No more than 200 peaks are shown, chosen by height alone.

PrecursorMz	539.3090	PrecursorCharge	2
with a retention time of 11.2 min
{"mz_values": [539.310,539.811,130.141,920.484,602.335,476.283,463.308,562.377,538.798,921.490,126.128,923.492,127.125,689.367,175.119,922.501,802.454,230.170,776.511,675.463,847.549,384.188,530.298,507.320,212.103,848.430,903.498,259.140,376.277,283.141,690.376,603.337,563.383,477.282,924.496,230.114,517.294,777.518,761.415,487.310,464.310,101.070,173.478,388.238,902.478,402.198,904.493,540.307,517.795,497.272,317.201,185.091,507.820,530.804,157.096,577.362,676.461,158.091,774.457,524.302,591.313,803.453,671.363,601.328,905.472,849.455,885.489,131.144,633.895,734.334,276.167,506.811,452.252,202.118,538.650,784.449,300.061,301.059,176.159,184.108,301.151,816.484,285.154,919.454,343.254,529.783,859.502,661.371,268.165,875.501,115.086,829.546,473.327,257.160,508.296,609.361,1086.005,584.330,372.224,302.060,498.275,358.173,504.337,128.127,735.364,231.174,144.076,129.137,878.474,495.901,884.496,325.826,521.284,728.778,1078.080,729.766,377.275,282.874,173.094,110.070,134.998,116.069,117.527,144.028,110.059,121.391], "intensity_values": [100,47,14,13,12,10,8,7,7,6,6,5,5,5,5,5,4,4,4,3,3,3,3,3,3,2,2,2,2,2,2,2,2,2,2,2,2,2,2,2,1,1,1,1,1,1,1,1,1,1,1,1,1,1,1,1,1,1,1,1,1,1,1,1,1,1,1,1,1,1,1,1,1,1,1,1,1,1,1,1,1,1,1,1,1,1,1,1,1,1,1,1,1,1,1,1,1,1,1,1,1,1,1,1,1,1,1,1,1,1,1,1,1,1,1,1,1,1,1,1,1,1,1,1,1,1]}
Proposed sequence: [TMT6plex]-SAVDSLTR - secure, 99%
Mods: a TMT 6/10/11-plex tag on the N-terminus
Elemental formula: C42[13C]4H81N12[15N]O16
Monoisotopic mass: 1076.6029 Da
Precursor mass error: +0.5 ppm
Explained intensity: 66%
Cleavages seen: 7 of 7
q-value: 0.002
From protein: 2,4-dienoyl-CoA reductase [(3E)-enoyl-CoA-producing] (CHLRE_17g731850v5, A0A2K3CR15)
Protein positions: 170-177
Order taken from the database: none
Fragment ions:
175.119 y1
276.167 y2
476.283 y4
591.313 y5
761.415 y7
317.201 b1
388.238 b2
487.310 b3
602.335 b4
689.367 b5
802.454 b6
903.498 b7
158.091 y1-NH3
259.140 y2-NH3
372.224 y3-NH3
584.330 b4-H2O
671.363 b5-H2O
885.489 b7-H2O
661.371 a5
774.457 a6
875.501 a7
530.298 precursor-H2O^2
539.310 precursor^2
230.170 cleaved tag
126.128 reporter
127.125 reporter
128.127 reporter
129.137 reporter
130.141 reporter
131.144 reporter
231.174 cleaved tag isotope
477.282 y4 isotope
530.804 precursor-H2O^2 isotope
539.811 precursor^2 isotope
603.337 b4 isotope
690.376 b5 isotope
803.453 b6 isotope

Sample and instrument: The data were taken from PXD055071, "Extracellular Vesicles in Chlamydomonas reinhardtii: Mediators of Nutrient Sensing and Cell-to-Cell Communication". Biological source: Chlamydomonas reinhardtii. enzyme=trypsin. MS instrument: Orbitrap Fusion | fragmentation: HCD.